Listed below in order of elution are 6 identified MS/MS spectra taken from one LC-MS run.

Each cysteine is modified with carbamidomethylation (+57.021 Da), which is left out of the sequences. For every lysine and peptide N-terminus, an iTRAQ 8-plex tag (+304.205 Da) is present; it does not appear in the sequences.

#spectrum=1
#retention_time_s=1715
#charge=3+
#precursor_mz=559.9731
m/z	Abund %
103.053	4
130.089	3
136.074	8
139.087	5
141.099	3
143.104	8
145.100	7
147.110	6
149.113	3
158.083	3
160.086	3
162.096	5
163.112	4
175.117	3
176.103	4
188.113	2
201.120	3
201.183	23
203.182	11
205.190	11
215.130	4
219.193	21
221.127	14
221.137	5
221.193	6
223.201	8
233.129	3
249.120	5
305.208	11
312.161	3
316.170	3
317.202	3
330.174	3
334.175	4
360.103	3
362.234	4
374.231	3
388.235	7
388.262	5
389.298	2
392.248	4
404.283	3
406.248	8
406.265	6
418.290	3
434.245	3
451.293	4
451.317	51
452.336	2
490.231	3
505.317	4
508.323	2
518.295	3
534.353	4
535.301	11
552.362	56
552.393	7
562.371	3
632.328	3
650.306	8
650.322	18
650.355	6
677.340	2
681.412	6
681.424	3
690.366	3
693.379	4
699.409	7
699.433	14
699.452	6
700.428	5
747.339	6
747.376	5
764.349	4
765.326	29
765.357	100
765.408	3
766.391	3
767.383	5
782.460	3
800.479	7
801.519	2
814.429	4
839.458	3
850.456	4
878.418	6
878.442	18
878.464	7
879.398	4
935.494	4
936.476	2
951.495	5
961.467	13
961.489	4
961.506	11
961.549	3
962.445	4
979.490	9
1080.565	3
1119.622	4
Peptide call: TEDDLTFTK
Est. probability: 99%
Precursor error: -6.4 ppm
Bond coverage: 8 of 8
Source protein: Tyrosine-protein kinase (FGR, A0ABI7YXE0)
Assigned peaks: 451.317 [y1], 552.362 [y2], 699.433 [y3], 800.479 [y4], 406.265 [b1], 535.301 [b2], 650.322 [b3], 765.357 [b4], 878.442 [b5], 979.490 [b6], 534.353 [y2-H2O], 681.424 [y3-H2O], 782.460 [y4-H2O], 632.328 [b3-H2O], 747.339 [b4-H2O], 961.489 [b6-H2O], 951.495 [a6], 839.458 [precursor²⁺], 360.103 [EDD internal]

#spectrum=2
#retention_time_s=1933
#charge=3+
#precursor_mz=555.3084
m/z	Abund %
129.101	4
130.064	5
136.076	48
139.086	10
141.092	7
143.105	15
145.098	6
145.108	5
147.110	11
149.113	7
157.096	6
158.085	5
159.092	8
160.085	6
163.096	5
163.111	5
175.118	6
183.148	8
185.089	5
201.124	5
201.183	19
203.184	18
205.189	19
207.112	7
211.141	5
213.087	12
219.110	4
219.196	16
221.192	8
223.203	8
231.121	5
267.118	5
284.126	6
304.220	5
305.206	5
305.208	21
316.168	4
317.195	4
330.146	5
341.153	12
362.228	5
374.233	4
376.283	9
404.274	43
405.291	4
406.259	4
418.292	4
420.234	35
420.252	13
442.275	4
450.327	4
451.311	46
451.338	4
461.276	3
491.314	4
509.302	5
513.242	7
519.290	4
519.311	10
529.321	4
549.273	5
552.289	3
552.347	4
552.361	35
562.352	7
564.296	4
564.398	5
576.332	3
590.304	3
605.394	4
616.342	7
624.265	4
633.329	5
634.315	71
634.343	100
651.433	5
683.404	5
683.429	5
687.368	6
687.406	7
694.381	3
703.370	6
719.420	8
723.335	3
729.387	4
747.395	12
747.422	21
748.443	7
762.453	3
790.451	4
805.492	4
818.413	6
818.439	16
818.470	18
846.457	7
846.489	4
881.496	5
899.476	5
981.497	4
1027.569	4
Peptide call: DVDIAYMTK
Est. probability: 99%
Precursor error: -4.7 ppm
Bond coverage: 8 of 8
Source protein: Keratin 4 (KRT4, A0ABI8ALY4)
Assigned peaks: 451.311 [y1], 552.361 [y2], 683.404 [y3], 846.457 [y4], 420.234 [b1], 519.311 [b2], 634.343 [b3], 747.422 [b4], 818.470 [b5], 564.296 [y7-H2O²⁺], 491.314 [a2], 719.420 [a4], 136.076 [Imm-Y]

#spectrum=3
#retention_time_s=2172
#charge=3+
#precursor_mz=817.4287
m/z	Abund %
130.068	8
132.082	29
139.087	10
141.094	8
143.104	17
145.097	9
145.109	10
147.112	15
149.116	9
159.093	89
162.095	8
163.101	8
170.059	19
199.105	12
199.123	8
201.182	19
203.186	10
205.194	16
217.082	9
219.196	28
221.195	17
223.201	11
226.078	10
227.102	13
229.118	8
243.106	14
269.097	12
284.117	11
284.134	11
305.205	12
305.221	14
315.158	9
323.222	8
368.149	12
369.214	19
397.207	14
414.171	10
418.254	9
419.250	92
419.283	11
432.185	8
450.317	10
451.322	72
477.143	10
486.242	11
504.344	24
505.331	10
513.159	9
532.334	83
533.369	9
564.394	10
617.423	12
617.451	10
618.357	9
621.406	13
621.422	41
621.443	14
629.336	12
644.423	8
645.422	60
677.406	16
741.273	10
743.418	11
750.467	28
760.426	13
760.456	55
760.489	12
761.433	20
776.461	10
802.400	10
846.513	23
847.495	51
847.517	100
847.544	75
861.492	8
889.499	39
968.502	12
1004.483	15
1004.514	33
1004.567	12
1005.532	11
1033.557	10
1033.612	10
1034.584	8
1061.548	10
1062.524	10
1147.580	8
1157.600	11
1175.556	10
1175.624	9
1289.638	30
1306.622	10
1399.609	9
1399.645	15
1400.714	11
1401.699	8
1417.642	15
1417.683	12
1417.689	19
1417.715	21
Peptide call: NLIDEDGNNQWPEGLK
Est. probability: 99%
Precursor error: -2.3 ppm
Bond coverage: 14 of 15
Source protein: Importin N-terminal domain-containing protein (IPO5, A0ABI7YHW3)
Assigned peaks: 451.322 [y1], 564.394 [y2], 621.422 [y3], 750.467 [y4], 847.517 [y5], 1033.612 [y6], 419.250 [b1], 532.334 [b2], 645.422 [b3], 760.456 [b4], 889.499 [b5], 1004.514 [b6], 1061.548 [b7], 1289.638 [b9], 1417.689 [b10], 743.418 [b4-NH3], 504.344 [a2], 617.423 [a3], 227.102 [PE internal], 229.118 [ID internal], 397.207 [PEGL internal], 414.171 [GNNQ internal], 159.093 [Imm-W]

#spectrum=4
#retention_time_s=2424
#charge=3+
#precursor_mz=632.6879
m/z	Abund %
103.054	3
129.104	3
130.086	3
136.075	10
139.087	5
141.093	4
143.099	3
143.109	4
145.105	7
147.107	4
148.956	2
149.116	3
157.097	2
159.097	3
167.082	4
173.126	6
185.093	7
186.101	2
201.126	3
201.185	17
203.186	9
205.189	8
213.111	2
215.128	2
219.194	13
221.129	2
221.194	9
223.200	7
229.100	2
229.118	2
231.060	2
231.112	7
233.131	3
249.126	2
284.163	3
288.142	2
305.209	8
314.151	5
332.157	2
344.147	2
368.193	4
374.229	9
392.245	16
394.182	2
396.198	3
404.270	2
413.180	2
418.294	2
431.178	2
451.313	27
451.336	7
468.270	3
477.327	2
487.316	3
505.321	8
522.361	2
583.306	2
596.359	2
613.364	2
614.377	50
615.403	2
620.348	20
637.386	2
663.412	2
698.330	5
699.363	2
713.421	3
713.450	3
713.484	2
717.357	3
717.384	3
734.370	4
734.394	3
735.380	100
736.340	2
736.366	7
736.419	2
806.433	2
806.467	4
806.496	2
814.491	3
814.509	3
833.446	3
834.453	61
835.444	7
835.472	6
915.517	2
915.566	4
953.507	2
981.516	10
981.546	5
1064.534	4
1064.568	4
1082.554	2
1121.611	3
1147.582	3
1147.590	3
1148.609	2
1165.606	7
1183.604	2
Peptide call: SLDDVFTTVYK
Est. probability: 99%
Precursor error: -4.4 ppm
Bond coverage: 10 of 10
Source protein: Cytochrome b5 heme-binding domain-containing protein (NENF, A0ABI7W6Z4)
Assigned peaks: 451.313 [y1], 614.377 [y2], 713.450 [y3], 814.491 [y4], 392.245 [b1], 505.321 [b2], 620.348 [b3], 735.380 [b4], 834.453 [b5], 981.516 [b6], 1082.554 [b7], 1183.604 [b8], 487.316 [b2-H2O], 717.384 [b4-H2O], 1064.568 [b7-H2O], 1165.606 [b8-H2O], 477.327 [a2], 229.118 [LD internal], 231.060 [DD internal], 136.075 [Imm-Y], 305.209 [intact tag]

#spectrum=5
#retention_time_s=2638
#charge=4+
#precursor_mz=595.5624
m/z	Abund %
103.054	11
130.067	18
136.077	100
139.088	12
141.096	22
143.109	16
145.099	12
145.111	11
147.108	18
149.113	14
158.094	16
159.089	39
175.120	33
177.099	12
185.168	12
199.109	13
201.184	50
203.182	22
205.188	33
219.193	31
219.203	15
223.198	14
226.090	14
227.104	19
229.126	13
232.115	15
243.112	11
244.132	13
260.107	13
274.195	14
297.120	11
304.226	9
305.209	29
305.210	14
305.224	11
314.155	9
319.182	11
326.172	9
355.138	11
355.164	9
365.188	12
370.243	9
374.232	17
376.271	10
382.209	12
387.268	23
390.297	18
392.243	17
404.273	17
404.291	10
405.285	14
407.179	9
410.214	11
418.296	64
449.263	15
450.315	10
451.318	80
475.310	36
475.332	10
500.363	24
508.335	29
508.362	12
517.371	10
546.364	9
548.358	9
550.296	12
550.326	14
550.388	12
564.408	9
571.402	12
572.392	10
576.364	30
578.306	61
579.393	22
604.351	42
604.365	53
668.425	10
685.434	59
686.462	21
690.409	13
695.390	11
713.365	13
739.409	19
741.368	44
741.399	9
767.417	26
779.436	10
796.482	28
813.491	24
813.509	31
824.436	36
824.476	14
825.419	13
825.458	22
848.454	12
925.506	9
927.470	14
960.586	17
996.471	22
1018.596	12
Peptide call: SGEYWCVFLPEQAGK
Est. probability: 90%
Precursor error: +0.6 ppm
Bond coverage: 6 of 14
Assigned peaks: 451.318 [y1], 508.335 [y2], 392.243 [b1], 449.263 [b2], 578.306 [b3], 741.368 [b4], 690.409 [y4-NH3], 136.077 [Imm-Y], 159.089 [Imm-W], 305.210 [intact tag]

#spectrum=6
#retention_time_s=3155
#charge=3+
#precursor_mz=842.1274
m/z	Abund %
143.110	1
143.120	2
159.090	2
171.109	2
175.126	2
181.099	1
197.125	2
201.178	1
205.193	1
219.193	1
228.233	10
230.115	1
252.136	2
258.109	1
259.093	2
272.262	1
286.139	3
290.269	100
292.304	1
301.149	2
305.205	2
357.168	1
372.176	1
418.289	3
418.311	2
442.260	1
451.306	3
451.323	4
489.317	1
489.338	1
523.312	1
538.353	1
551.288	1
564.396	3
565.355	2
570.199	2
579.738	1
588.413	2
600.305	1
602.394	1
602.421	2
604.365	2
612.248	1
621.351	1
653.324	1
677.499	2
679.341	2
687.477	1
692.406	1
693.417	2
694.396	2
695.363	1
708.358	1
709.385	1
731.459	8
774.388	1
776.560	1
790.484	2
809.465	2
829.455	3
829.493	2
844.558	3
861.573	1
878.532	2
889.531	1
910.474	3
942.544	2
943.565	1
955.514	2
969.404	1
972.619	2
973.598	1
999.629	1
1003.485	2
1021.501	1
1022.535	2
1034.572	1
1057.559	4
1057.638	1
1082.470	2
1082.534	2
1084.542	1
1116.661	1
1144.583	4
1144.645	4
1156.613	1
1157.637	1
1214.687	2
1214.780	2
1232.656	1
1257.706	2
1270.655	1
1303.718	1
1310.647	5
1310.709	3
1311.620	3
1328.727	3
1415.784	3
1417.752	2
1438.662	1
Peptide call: LFEDTFVNFQTAIENK
Est. probability: 90%
Precursor error: +5.3 ppm
Bond coverage: 10 of 15
Source protein: PHD-type domain-containing protein (PHF11, A0ABI7Z484)
Assigned peaks: 451.323 [y1], 878.532 [y5], 418.289 [b1], 565.355 [b2], 694.396 [b3], 910.474 [b5], 1057.559 [b6], 1156.613 [b7], 1270.655 [b8], 1417.752 [b9]

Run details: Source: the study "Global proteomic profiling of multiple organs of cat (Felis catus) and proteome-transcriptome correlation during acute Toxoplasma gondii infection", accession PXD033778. The material is from Felis catus. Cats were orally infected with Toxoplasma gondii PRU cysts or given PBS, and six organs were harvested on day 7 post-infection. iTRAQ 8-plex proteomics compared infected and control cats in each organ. Sample conditions: time: 7 days post-infection. Digestion of the proteins employed trypsin. Source instrument: TripleTOF 5600.